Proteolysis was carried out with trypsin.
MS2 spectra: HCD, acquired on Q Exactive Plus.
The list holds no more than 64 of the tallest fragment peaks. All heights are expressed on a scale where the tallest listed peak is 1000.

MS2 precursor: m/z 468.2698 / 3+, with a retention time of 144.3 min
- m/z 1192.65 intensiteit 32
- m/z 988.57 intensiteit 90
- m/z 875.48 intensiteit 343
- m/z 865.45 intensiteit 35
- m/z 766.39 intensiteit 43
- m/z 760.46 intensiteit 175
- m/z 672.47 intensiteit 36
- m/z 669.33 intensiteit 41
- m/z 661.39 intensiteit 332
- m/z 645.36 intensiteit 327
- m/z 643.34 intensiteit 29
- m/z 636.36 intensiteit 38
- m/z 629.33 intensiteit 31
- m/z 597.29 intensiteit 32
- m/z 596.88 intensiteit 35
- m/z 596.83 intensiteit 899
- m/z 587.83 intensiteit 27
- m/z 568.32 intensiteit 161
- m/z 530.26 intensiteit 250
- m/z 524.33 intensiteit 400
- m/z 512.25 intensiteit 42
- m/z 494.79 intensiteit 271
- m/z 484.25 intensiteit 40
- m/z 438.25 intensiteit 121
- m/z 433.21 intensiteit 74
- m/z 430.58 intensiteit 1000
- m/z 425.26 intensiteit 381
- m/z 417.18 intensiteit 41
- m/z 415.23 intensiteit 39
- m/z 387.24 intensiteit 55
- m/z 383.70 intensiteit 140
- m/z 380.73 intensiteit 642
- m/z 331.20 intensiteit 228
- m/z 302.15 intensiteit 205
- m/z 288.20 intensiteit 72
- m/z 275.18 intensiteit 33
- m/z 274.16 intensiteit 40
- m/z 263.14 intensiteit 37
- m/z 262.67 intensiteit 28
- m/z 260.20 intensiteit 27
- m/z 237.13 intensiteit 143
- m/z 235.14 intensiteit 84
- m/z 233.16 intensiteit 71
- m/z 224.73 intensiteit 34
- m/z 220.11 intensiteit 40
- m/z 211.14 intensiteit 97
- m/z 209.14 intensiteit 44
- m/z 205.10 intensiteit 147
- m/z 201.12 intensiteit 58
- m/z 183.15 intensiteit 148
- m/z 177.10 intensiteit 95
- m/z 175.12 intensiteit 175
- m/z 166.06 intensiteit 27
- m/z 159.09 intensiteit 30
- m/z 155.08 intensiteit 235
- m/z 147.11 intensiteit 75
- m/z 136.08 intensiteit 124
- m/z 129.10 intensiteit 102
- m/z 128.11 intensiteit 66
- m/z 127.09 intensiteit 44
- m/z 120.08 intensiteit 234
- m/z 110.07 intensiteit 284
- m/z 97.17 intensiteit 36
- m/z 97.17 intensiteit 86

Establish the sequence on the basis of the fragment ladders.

Since the precursor at m/z 468.2698 has charge 3+, its neutral mass is 1401.788 Da.

From the C-terminus, the y series, with water plus one proton (19.018) as its origin:
y1 175.12: +156.10 = R
y2 288.20: +113.08 = L/I
y3 425.26: +137.06 = H
y4 524.33: +99.07 = V
y5 661.39: +137.06 = H
y6 760.46: +99.07 = V
y7 875.48: +115.02 = D
y8 988.57: +113.09 = L/I
y10 1192.65: +204.08 = tentatively F + G, order unknown
Difference between MH+ and the last y ion: 210.14 = tentatively L/I + P, order unknown

Series: b; read from: N-terminus; start: a proton (1.007):
b2 211.14: +210.13 = tentatively L/I + P, order unknown
b4 415.23: +204.09 = tentatively F + G, order unknown
b6 643.34: +228.11 = tentatively D + L/I, or E + V, or M + P, order unknown

Reading, N- to C-terminus: <210.13><204.09>LDVHVHLR (unresolved stretches are given as masses). Any L could be I.

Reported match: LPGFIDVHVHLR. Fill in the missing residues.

The gap of 210.13 is LP, calculated 210.137.
The gap of 204.09 is GF, calculated 204.090.
Total: 1401.788 Da calculated, 1401.788 Da from the precursor.

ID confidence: 0.99
Explained peaks: [(430.58, "y11+++"), (596.83, "y10++"), (380.73, "y6++"), (524.33, "y4"), (425.26, "y3"), (875.48, "y7"), (661.39, "y5"), (645.36, "y11++"), (110.07, "H immonium"), (494.79, "y8++"), (530.26, "int PGFID"), (155.08, "int PG"), (120.08, "F immonium"), (331.20, "y5++"), (302.15, "int PGF"), (760.46, "y6"), (175.12, "y1"), (568.32, "y9++"), (183.15, "a2"), (205.10, "int GF"), (237.13, "int VH"), (438.25, "y7++"), (211.14, "b2"), (177.10, "int GF-CO"), (988.57, "y8"), (433.21, "int GFID"), (288.20, "y2"), (387.24, "a4"), (127.09, "int PG-CO"), (209.14, "int VH-CO"), (415.23, "b4"), (636.36, "y11-H2O++"), (1192.65, "y10"), (629.33, "int PGFIDV"), (643.34, "b6"), (262.67, "y4++"), (587.83, "y10-H2O++")]